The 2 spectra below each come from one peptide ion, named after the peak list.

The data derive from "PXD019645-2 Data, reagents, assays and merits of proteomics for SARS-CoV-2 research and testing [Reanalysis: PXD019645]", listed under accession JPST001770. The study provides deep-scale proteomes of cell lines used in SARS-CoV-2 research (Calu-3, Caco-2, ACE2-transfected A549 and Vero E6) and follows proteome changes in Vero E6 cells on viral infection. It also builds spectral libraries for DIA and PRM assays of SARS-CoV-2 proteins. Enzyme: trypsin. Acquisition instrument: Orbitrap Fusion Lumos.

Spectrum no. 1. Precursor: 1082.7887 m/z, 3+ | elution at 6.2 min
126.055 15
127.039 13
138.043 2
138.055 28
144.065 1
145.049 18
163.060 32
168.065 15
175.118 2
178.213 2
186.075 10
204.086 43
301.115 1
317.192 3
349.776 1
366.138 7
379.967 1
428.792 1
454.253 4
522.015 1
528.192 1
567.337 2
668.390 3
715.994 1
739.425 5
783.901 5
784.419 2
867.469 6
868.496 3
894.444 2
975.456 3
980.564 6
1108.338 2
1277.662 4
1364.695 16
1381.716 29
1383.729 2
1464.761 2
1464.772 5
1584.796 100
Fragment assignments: 138.055 = oxonium HexNAc fragment; 144.065 = oxonium HexNAc fragment; 168.065 = oxonium HexNAc-2H2O; 175.118 = y1; 186.075 = oxonium HexNAc-H2O; 204.086 = oxonium HexNAc; 301.115 = b3; 317.192 = y3; 366.138 = oxonium HexHexNAc; 454.253 = y4; 528.192 = oxonium Hex2HexNAc; 567.337 = y5; 668.390 = y6; 739.425 = y7; 867.469 = y8; 894.444 = Y2++; 975.456 = Y3++; 980.564 = y9; 1381.716 = Y0; 1584.796 = Y1
Shortlist:
1) DN(+1864.63)ATLQATLHAAR: 0.90
Monoisotopic mass: 3245.3451 Da
Residues the ladder does not order: D1-A3

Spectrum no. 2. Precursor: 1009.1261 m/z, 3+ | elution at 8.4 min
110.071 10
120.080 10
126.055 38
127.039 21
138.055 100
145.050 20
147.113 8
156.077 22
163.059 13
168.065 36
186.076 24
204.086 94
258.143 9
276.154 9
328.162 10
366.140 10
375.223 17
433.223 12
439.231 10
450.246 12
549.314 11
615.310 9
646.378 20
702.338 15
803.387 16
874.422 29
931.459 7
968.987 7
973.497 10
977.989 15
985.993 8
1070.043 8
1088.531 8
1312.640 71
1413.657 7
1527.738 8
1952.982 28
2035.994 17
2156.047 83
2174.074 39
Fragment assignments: 110.071 = imm(H); 120.080 = imm(F); 138.055 = oxonium HexNAc fragment; 147.113 = y1; 168.065 = oxonium HexNAc-2H2O; 186.076 = oxonium HexNAc-H2O; 204.086 = oxonium HexNAc; 258.143 = y2-H2O; 276.154 = y2; 366.140 = oxonium HexHexNAc; 375.223 = y3; 433.223 = b4-NH3; 450.246 = b4; 549.314 = b5; 646.378 = y6; 985.993 = Y0++; 2174.074 = Y1
Shortlist:
1) QAIHVGN(+1054.37)QTFNDGTIVEK: 0.90
Monoisotopic mass: 3024.3558 Da
Residues the ladder does not order: Q1-H4, G6-D12, G13-I15